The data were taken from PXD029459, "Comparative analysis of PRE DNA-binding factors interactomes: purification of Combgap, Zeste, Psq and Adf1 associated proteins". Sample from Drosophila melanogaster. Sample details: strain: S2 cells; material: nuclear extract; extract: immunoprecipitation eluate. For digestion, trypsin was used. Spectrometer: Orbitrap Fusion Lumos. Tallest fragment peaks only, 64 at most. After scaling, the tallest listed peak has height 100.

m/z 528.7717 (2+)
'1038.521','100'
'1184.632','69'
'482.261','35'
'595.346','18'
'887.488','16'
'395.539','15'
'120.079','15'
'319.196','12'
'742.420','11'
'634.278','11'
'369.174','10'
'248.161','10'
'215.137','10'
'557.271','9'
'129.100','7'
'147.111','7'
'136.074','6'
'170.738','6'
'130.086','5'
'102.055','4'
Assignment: QGEFIYATK
Confidence in the match: 99%
Modifications: none
Molecular formula: C49H73N11O15
Calculated mass: 1055.5288 Da
Mass error: +0.1 ppm
Matched intensity: 35%
Bonds covered: 6 of 8
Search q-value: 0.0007
Precursor neutral mass: 1055.529 Da
Residues the ladder does not order: Q1-E3
Marked peaks: 102.055: imm(E), 120.079: imm(F), 130.086: y1-NH3, 136.074: imm(Y), 147.111: y1, 248.161: y2, 319.196: y3, 482.261: y4, 557.271: b5-H2O, 595.346: y5, 742.420: y6